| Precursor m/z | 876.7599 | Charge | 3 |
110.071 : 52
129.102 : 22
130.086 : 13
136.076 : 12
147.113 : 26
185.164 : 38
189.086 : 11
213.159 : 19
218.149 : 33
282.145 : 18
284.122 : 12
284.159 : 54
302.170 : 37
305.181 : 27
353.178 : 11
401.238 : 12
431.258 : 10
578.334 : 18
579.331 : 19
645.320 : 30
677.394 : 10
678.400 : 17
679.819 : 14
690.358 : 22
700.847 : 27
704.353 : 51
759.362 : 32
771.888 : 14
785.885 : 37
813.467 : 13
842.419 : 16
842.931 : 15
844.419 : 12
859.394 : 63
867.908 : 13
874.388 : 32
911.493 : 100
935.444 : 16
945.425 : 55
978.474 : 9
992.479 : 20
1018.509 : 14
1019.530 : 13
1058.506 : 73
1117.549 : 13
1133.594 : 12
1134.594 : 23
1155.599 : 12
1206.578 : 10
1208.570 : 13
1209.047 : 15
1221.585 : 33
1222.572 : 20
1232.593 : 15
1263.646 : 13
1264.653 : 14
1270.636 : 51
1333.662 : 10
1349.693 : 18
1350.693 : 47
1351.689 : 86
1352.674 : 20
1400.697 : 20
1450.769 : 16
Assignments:
| m/z | ion |
|---|---|
| 110.071 | imm(H) |
| 129.102 | y1-H2O |
| 130.086 | y1-NH3 |
| 136.076 | imm(Y) |
| 147.113 | y1 |
| 185.164 | a2 |
| 213.159 | b2 |
| 218.149 | y2 |
| 305.181 | y3 |
| 645.320 | y6 |
| 679.819 | y12(2+) |
| 704.353 | b12(2+) |
| 759.362 | y7 |
| 785.885 | b13(2+) |
| 842.419 | b14(2+) |
| 859.394 | y15(2+) |
| 874.388 | y8 |
| 911.493 | b8 |
| 945.425 | y9 |
| 992.479 | b17(2+) |
| 1058.506 | y10 |
| 1208.570 | y21(2+) |
| 1270.636 | b11 |
Assignment: IVENALRDPFDHYLADNPNESAK
Reliability: very strong
Mods: none
Theoretical neutral mass: 2627.2616 Da
Mass error: -1.4 ppm
Cleavages seen: 12 of 22
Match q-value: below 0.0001
Order not fixed by the main ion series: I1-V2, E3-D8, P9-D11, P18-E20

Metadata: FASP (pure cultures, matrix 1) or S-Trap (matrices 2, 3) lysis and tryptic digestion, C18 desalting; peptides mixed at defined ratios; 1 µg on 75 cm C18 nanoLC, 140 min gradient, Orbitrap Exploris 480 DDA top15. Protease for the digest: trypsin. Fragmentation by HCD; spectra measured on Orbitrap Exploris 480.